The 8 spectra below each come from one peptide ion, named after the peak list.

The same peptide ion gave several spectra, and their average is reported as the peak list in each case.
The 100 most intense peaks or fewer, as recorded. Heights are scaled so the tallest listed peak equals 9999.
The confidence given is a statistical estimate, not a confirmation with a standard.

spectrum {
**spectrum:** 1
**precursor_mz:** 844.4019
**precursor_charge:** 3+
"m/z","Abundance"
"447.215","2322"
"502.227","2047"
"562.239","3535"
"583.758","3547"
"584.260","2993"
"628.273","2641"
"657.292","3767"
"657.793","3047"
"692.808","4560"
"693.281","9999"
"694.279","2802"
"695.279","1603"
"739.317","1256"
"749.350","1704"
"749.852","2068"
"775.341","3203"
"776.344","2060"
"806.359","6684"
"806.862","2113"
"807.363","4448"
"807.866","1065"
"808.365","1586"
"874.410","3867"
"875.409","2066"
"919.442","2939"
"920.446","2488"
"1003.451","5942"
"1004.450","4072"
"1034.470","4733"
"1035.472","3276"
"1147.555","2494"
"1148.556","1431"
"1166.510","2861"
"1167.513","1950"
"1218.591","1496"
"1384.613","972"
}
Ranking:
- HNTQFFVEYFALDLLMDNEGK, probability 99%
Formula: C116H167N27O35S
Calculated monoisotopic mass: 2530.1839 Da
Order taken from the database: H1-F5, N18-K21
Matched peaks: 447.215 is y4, 562.239 is y5 +D, 693.281 is y6 +M, 806.359 is y7 +L, 919.442 is y8 +L, 1034.470 is y9 +D, 1147.555 is y10 +L, 1218.591 is y11 +A, 628.273 is b5, 775.341 is b6 +F, 874.410 is b7 +V, 1003.451 is b8 +E, 502.227 is b8 2+, 1166.510 is b9 +Y, 583.758 is b9 2+, 657.292 is b10 2+ +F, 1384.613 is b11 +A, 692.808 is b11 2+, 749.350 is b12 2+ +L, 584.260 is b9 2+ M+1, 657.793 is b10 2+ M+1, 694.279 is y6 M+1, 695.279 is y6 M+2, 749.852 is b12 2+ M+1, 776.344 is b6 M+1, 807.363 is y7 M+1, 808.365 is y7 M+2, 875.409 is b7 M+1, 920.446 is y8 M+1, 1004.450 is b8 M+1, 1035.472 is y9 M+1, 1148.556 is y10 M+1, 1167.513 is b9 M+1

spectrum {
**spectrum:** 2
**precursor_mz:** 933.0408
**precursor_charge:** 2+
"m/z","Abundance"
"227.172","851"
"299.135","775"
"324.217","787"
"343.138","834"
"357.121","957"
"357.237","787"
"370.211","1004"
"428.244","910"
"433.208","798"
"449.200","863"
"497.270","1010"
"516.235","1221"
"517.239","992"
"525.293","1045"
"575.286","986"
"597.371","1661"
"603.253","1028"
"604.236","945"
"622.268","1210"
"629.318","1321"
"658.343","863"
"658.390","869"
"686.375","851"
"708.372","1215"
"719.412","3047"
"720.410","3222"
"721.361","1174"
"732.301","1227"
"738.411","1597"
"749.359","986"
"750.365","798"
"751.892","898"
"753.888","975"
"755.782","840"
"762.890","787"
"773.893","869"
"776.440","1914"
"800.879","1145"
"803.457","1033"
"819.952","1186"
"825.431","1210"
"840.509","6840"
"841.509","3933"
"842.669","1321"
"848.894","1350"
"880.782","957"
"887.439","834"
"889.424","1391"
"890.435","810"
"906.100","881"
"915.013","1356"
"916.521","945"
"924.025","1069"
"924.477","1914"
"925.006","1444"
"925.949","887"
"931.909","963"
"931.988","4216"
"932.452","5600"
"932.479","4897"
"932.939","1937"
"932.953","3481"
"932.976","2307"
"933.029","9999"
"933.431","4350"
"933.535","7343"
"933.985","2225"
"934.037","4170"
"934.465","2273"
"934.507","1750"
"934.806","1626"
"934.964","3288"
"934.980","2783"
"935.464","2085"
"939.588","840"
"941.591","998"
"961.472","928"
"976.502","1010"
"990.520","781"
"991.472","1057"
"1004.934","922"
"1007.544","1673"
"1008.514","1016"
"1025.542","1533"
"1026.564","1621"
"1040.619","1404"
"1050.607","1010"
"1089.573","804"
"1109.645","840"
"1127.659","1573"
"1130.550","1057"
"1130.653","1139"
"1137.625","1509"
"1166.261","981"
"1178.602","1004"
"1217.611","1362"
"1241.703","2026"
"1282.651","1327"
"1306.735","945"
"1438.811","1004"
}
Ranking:
- IISNPVNSTVPIAAEVLK, probability 99%
Formula: C84H145N21O26
Calculated monoisotopic mass: 1864.0670 Da
Order taken from the database: P11-A13, A14-K18
Matched peaks: 840.509 is y8, 939.588 is y9 +V, 1040.619 is y10 +T, 1127.659 is y11 +S, 1241.703 is y12 +N, 719.412 is y14 2+ +PV, 776.440 is y15 2+ +N, 819.952 is y16 2+ +S, 227.172 is b2 +II, 428.244 is b4 +SN, 525.293 is b5 +P, 738.411 is b7 +VN, 825.431 is b8 +S, 1025.542 is b10 +TV, 1306.735 is b13 +PIA, 1109.645 is y11-H2O, 720.410 is b7-H2O, 721.361 is b7-NH3, 1007.544 is b10-H2O, 1008.514 is b10-NH3, 924.025 is parent-H2O 2+, 933.029 is parent 2+, 299.135 is int. SNP, 841.509 is y8 M+1, 933.535 is parent 2+ M+1, 934.037 is parent 2+ M+2

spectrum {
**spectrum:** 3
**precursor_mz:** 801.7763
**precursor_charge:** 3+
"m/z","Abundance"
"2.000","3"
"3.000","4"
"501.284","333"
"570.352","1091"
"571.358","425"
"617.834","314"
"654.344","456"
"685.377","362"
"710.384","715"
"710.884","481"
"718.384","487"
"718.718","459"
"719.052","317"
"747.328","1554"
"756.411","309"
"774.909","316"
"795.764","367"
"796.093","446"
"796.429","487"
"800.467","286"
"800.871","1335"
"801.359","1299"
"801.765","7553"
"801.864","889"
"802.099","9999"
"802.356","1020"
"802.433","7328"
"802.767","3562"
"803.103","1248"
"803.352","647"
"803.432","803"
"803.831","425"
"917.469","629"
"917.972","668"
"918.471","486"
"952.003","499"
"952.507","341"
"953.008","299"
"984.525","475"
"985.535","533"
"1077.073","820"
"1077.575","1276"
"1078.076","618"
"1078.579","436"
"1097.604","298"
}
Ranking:
- HIHLSLVANPSHLEAVDPVVAGK, probability 90%
Formula: C108H175N31O31
Calculated monoisotopic mass: 2402.3070 Da
Order taken from the database: H1-I2, H3-L4, S5-N9, P10-S11, A15-V16, P18-K23
Matched peaks: 570.352 is y6, 685.377 is y7 +D, 984.525 is y10 +EAV, 1097.604 is y11 +L, 617.834 is y12 2+ +H, 952.003 is y19 2+, 1077.073 is y21 2+ +HL, 718.384 is y21 3+, 501.284 is b4, 985.535 is b9, 710.384 is b13 2+, 774.909 is b14 2+ +E, 917.469 is b17 2+ +AVD, 795.764 is parent-H2O 3+, 801.765 is parent 3+, 571.358 is y6 M+1, 710.884 is b13 2+ M+1, 718.718 is y21 3+ M+1, 719.052 is y21 3+ M+2, 796.093 is parent-H2O 3+ M+1, 796.429 is parent-H2O 3+ M+2, 802.099 is parent 3+ M+1, 802.433 is parent 3+ M+2, 802.767 is parent 3+ M+3, 917.972 is b17 2+ M+1, 918.471 is b17 2+ M+2, 952.507 is y19 2+ M+1, 953.008 is y19 2+ M+2, 1077.575 is y21 2+ M+1, 1078.076 is y21 2+ M+2, 1078.579 is y21 2+ M+3

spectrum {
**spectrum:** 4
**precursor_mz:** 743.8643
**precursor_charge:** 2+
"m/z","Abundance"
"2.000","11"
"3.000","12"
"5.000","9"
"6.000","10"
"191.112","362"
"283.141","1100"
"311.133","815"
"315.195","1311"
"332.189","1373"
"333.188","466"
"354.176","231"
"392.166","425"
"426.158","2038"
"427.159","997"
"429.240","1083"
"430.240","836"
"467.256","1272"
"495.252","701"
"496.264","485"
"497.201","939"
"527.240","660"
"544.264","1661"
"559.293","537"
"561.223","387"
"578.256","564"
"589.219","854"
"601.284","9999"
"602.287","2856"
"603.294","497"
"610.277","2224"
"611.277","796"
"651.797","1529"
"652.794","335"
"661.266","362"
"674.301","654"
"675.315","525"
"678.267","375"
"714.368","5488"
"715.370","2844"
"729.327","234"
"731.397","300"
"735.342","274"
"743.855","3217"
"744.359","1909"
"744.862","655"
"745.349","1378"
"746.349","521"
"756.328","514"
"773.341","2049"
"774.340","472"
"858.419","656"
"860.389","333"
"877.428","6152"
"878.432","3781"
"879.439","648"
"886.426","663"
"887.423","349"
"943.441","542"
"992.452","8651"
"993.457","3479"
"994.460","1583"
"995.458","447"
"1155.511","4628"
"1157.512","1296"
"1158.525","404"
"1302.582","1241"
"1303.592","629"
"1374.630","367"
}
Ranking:
- LAFYDYIGN[Deamidated]NPAK, probability 95%
- LAFYDYIGNN[Deamidated]PAK, probability 5%
Same sequence; the site is what is uncertain.
Formula: C70H99N15O21
Calculated monoisotopic mass: 1485.7140 Da
Protein match: Photosystem II CP47 reaction center protein (psbB, P05641)
Location: 309-321
Order taken from the database: L1-A2, P11-K13
Matched peaks, assuming the first: 315.195 is y3 +PAK, 429.240 is y4 +N, 544.264 is y5 +N[Deamidated], 601.284 is y6 +G, 714.368 is y7 +I, 877.428 is y8 +Y, 992.452 is y9 +D, 1155.511 is y10 +Y, 578.256 is y10 2+, 1302.582 is y11 +F, 651.797 is y11 2+, 332.189 is b3 +LAF, 495.252 is b4 +Y, 610.277 is b5 +D, 773.341 is b6 +Y, 886.426 is b7 +I, 943.441 is b8 +G, 527.240 is y5-NH3, 860.389 is y8-NH3, 467.256 is a4, 745.349 is a6, 858.419 is a7, 735.342 is parent-NH3 2+, 743.855 is parent 2+, 283.141 is int. NPA, 311.133 is int. FY, 426.158 is int. FYD, 497.201 is int. AFYD, 589.219 is int. FYDY, 333.188 is b3 M+1, 427.159 is int. FYD M+1, 496.264 is b4 M+1, 602.287 is y6 M+1, 603.294 is y6 M+2, 611.277 is b5 M+1, 715.370 is y7 M+1, 744.359 is parent 2+ M+1, 744.862 is parent 2+ M+2, 746.349 is a6 M+1, 774.340 is b6 M+1, 878.432 is y8 M+1, 879.439 is y8 M+2, 887.423 is b7 M+1, 993.457 is y9 M+1, 994.460 is y9 M+2, 995.458 is y9 M+3, 1303.592 is y11 M+1

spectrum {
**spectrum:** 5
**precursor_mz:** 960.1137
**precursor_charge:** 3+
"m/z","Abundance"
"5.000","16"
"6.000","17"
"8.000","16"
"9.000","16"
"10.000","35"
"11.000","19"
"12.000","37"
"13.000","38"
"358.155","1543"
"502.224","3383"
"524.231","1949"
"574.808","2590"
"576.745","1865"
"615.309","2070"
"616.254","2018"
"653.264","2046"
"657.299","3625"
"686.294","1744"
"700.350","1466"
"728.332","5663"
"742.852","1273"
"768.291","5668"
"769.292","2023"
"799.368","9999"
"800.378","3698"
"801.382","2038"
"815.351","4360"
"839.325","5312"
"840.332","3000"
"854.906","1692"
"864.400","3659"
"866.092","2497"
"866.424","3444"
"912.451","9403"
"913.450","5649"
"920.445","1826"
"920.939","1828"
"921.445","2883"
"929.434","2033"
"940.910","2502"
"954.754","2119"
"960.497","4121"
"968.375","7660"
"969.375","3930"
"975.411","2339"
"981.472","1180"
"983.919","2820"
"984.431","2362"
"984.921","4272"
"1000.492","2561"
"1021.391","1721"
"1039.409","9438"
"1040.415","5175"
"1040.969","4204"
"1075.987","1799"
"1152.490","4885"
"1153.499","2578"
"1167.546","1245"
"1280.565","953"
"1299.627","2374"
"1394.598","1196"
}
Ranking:
- IEDAIDAAISWLDANQLAEADEFDDK, probability 99%
Formula: C125H188N30O48
Calculated monoisotopic mass: 2877.3192 Da
Order taken from the database: I1-D3, A4-D6, S10-A14, F23-K26
Matched peaks: 524.231 is y4, 653.264 is y5 +E, 768.291 is y6 +D, 839.325 is y7 +A, 968.375 is y8 +E, 1039.409 is y9 +A, 1152.490 is y10 +L, 576.745 is y10 2+, 1280.565 is y11 +Q, 1394.598 is y12 +N, 983.919 is y17 2+, 1075.987 is y19 2+ +AI, 358.155 is b3 +IED, 657.299 is b6 +AID, 728.332 is b7 +A, 799.368 is b8 +A, 912.451 is b9 +I, 1021.391 is y9-H2O, 975.411 is y17-NH3 2+, 981.472 is b10-H2O, 1167.546 is b11-H2O, 700.350 is a7, 502.224 is int. SWLD, 769.292 is y6 M+1, 800.378 is b8 M+1, 801.382 is b8 M+2, 840.332 is y7 M+1, 913.450 is b9 M+1, 969.375 is y8 M+1, 984.431 is y17 2+ M+1, 984.921 is y17 2+ M+2, 1040.415 is y9 M+1, 1153.499 is y10 M+1

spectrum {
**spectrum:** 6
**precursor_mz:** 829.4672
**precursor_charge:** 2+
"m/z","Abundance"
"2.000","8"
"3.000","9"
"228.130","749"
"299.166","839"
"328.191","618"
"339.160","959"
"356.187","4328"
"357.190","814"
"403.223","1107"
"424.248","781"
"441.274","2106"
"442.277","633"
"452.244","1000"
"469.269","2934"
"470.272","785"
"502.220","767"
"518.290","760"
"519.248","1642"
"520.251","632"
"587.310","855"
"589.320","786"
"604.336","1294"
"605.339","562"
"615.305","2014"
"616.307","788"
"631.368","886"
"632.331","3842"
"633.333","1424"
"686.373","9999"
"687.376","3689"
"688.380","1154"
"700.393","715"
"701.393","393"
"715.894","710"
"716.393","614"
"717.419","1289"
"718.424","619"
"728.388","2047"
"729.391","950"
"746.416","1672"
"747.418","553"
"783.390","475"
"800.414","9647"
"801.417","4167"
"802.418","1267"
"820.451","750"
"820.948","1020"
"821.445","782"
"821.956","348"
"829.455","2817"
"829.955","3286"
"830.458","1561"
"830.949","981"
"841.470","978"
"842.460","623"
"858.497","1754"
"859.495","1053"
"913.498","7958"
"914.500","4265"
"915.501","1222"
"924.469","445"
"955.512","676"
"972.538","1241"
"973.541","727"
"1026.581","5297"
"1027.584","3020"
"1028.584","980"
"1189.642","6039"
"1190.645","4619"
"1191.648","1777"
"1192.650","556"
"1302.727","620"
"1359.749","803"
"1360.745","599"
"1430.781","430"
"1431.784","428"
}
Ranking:
- INAGIYLLNPSVLDR, probability 98%
Formula: C75H124N20O22
Calculated monoisotopic mass: 1656.9199 Da
Order taken from the database: I1-N2, S11-V12, L13-R15
Matched peaks: 403.223 is y3 +LDR, 589.320 is y5 +SV, 686.373 is y6 +P, 800.414 is y7 +N, 913.498 is y8 +L, 1026.581 is y9 +L, 1189.642 is y10 +Y, 1302.727 is y11 +I, 1359.749 is y12 +G, 1430.781 is y13 +A, 715.894 is y13 2+, 228.130 is b2 +IN, 299.166 is b3 +A, 356.187 is b4 +G, 469.269 is b5 +I, 632.331 is b6 +Y, 858.497 is b8 +LL, 972.538 is b9 +N, 783.390 is y7-NH3, 339.160 is b4-NH3, 452.244 is b5-NH3, 615.305 is b6-NH3, 728.388 is b7-NH3, 841.470 is b8-NH3, 955.512 is b9-NH3, 328.191 is a4, 441.274 is a5, 604.336 is a6, 820.451 is parent-H2O 2+, 820.948 is parent-NH3 2+, 829.455 is parent 2+, 357.190 is b4 M+1, 442.277 is a5 M+1, 470.272 is b5 M+1, 605.339 is a6 M+1, 616.307 is b6-NH3 M+1, 633.333 is b6 M+1, 687.376 is y6 M+1, 688.380 is y6 M+2, 716.393 is y13 2+ M+1, 729.391 is b7-NH3 M+1, 801.417 is y7 M+1, 802.418 is y7 M+2, 821.445 is parent-NH3 2+ M+1, 821.956 is parent-NH3 2+ M+2, 829.955 is parent 2+ M+1, 830.458 is parent 2+ M+2, 830.949 is parent 2+ M+3, 842.460 is b8-NH3 M+1, 859.495 is b8 M+1, 914.500 is y8 M+1, 915.501 is y8 M+2, 973.541 is b9 M+1, 1027.584 is y9 M+1, 1028.584 is y9 M+2, 1190.645 is y10 M+1, 1191.648 is y10 M+2, 1192.650 is y10 M+3, 1360.745 is y12 M+1, 1431.784 is y13 M+1

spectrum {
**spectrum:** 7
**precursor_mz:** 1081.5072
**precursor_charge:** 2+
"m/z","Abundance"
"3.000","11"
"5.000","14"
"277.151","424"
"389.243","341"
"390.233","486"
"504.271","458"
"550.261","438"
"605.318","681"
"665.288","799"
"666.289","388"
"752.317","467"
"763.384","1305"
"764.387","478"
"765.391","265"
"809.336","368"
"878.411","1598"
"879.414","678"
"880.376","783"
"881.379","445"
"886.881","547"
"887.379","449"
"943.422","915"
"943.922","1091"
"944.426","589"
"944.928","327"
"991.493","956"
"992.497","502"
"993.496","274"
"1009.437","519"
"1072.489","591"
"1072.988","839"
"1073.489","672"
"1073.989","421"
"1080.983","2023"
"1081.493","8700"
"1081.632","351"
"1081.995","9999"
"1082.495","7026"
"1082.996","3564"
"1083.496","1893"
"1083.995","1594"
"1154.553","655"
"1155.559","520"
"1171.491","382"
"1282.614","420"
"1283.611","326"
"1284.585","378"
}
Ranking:
- IYLC[Carbamidomethyl]DSGAQYLDGTTDITR, probability 99%
Formula: C92H144N24O34S
Calculated monoisotopic mass: 2160.9997 Da
Order taken from the database: I1-Y2, G13-T14, I17-R19
Matched peaks: 389.243 is y3 +ITR, 504.271 is y4 +D, 605.318 is y5 +T, 763.384 is y7 +GT, 878.411 is y8 +D, 991.493 is y9 +L, 1154.553 is y10 +Y, 1282.614 is y11 +Q, 886.881 is y16 2+, 943.422 is y17 2+ +L, 277.151 is b2 +IY, 390.233 is b3 +L, 550.261 is b4 +C[Carbamidomethyl], 665.288 is b5 +D, 752.317 is b6 +S, 809.336 is b7 +G, 880.376 is b8 +A, 1171.491 is b10 +QY, 1284.585 is b11 +L, 1072.489 is parent-H2O 2+, 1081.493 is parent 2+, 666.289 is b5 M+1, 764.387 is y7 M+1, 765.391 is y7 M+2, 879.414 is y8 M+1, 881.379 is b8 M+1, 887.379 is y16 2+ M+1, 943.922 is y17 2+ M+1, 944.426 is y17 2+ M+2, 944.928 is y17 2+ M+3, 992.497 is y9 M+1, 993.496 is y9 M+2, 1072.988 is parent-H2O 2+ M+1, 1073.489 is parent-H2O 2+ M+2, 1073.989 is parent-H2O 2+ M+3, 1081.995 is parent 2+ M+1, 1082.495 is parent 2+ M+2, 1082.996 is parent 2+ M+3, 1155.559 is y10 M+1, 1283.611 is y11 M+1

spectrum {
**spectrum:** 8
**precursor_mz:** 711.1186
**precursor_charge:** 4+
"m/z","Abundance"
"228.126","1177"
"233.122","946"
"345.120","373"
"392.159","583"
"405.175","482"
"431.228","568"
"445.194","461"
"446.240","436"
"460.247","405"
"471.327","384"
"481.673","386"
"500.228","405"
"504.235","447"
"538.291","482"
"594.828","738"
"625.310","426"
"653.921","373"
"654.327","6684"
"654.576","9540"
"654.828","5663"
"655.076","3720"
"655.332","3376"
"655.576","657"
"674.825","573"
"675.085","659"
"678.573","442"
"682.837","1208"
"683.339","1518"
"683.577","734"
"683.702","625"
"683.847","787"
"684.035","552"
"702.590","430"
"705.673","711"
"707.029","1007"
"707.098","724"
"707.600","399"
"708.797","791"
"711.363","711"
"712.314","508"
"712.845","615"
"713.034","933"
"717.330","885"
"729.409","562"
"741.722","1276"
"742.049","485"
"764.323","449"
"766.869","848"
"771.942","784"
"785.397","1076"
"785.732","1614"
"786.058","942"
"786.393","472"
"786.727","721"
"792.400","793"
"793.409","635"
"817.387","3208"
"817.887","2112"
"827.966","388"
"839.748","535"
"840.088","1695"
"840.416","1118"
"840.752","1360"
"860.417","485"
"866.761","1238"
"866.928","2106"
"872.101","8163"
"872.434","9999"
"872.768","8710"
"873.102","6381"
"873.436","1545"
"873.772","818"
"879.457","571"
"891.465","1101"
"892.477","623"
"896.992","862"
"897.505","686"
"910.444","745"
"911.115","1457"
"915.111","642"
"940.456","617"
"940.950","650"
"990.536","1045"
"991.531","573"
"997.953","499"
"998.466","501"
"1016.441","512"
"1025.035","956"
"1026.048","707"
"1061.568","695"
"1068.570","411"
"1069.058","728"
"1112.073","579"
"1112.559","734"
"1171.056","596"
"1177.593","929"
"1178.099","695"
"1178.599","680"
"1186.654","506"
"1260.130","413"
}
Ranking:
- INPYMSSPC[Carbamidomethyl]HIELILSEKEEPVKK, probability 90%
Formula: C126H205N31O39S2
Calculated monoisotopic mass: 2840.4452 Da
Protein match: Large ribosomal subunit protein uL22 (RPL17, O48557)
Location: 137-160
Order taken from the database: P8-H10, I11-I14, L15-K18, P21-K24
Matched peaks: 471.327 is y4, 729.409 is y6 +EE, 1186.654 is y10, 827.966 is y14 2+, 1025.035 is y17 2+ +PC[Carbamidomethyl]H, 683.702 is y17 3+, 1068.570 is y18 2+ +S, 1112.073 is y19 2+ +S, 741.722 is y19 3+, 1177.593 is y20 2+ +M, 785.397 is y20 3+, 839.748 is y21 3+ +Y, 872.101 is y22 3+ +P, 654.327 is y22 4+, 682.837 is y23 4+ +N, 228.126 is b2 +IN, 1112.559 is b19-H2O 2+, 345.120 is int. SPC[Carbamidomethyl], 392.159 is int. PYM, 654.576 is y22 4+ M+1, 654.828 is y22 4+ M+2, 655.076 is y22 4+ M+3, 684.035 is y17 3+ M+1, 742.049 is y19 3+ M+1, 785.732 is y20 3+ M+1, 786.058 is y20 3+ M+2, 786.393 is y20 3+ M+3, 872.434 is y22 3+ M+1, 872.768 is y22 3+ M+2, 873.102 is y22 3+ M+3, 1069.058 is y18 2+ M+1, 1178.099 is y20 2+ M+1, 1178.599 is y20 2+ M+2

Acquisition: The origin of the sample is Zea mays. Precursors were fragmented using CID.